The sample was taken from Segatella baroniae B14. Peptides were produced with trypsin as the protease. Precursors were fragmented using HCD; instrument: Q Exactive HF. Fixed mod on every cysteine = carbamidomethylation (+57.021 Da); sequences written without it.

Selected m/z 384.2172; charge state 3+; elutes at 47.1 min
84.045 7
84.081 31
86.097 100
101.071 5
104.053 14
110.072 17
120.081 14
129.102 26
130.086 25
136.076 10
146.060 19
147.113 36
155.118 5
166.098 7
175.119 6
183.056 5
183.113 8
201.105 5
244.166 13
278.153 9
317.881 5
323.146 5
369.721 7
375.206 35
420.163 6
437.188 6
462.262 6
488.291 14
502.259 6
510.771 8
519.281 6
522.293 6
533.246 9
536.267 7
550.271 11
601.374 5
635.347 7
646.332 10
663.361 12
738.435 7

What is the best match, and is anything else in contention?
LNGQHILPMK, high, 99%

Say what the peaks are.
84.045	imm(Q-NH3)
84.081	imm(K-NH3)
86.097	imm(L/I)
101.071	imm(Q)
104.053	imm(M)
110.072	imm(H)
129.102	y1-H2O
130.086	y1-NH3
147.113	y1
278.153	y2
323.146	internal GQH
369.721	y6++
375.206	y3
437.188	internal NGQH
462.262	y8++
488.291	y4
510.771	y9-NH3++
519.281	y9++
533.246	b5-NH3
550.271	b5
601.374	y5
646.332	b6-NH3
663.361	b6
738.435	y6

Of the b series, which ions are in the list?
b5 and b6.

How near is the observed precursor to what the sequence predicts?
The error is -2.7 ppm relative to the theoretical m/z of 384.2182.